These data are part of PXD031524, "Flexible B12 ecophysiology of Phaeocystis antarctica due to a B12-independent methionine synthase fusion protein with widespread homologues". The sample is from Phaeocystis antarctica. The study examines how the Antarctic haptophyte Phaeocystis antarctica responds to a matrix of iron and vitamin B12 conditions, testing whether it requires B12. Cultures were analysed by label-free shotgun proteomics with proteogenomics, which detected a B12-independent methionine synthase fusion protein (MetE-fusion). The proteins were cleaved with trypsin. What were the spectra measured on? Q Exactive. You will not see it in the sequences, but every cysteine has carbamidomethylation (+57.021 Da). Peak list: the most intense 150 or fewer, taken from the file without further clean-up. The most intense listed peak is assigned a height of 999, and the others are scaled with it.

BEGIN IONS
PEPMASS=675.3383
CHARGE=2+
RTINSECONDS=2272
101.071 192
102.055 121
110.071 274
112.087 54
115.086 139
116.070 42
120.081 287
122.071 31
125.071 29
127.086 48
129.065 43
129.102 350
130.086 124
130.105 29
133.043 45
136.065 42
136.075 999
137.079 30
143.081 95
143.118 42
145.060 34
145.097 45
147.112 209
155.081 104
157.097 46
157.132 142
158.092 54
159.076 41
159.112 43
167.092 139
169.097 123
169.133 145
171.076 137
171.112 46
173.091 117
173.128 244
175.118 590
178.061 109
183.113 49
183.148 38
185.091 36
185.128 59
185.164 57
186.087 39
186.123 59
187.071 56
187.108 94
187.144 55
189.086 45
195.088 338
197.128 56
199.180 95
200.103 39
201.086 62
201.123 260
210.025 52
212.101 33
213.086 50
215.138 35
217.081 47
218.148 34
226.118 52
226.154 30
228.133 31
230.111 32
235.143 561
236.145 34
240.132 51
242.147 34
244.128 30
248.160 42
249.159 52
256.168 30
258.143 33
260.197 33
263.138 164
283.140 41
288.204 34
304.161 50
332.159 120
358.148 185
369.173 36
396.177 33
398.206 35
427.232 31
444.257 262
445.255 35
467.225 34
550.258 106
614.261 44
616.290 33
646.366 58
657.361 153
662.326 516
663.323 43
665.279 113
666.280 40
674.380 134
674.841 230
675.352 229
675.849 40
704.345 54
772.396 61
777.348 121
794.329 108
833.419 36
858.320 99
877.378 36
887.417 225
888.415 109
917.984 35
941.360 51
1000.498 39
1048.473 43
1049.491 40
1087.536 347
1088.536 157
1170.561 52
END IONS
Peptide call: YVSIDDNVPATR
How sure: 0.99
Modifications: none; Elemental formula: C58H92N16O21; Calculated monoisotopic mass: 1348.6623 Da; Precursor mass error: -0.2 ppm; Bond coverage: 7 of 11; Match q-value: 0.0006; Protein: Enoyl reductase (ER) domain-containing protein (PANT1444_LOCUS5009, A0A7S0HHA5); Species: Phaeocystis antarctica
Annotation:
| m/z | ion |
|---|---|
| 112.087 | immonium R-NH3 |
| 136.075 | immonium Y |
| 137.079 | immonium Y 13C |
| 158.092 | y1-NH3 |
| 175.118 | y1 |
| 235.143 | a2 |
| 236.145 | a2 13C |
| 263.138 | b2 |
| 332.159 | b3-H2O |
| 427.232 | y4-NH3 |
| 444.257 | y4 |
| 657.361 | y6 |
| 772.396 | y7 |
| 887.417 | y8 |
| 888.415 | y8 13C |
| 1000.498 | y9 |
| 1087.536 | y10 |
| 1088.536 | y10 13C |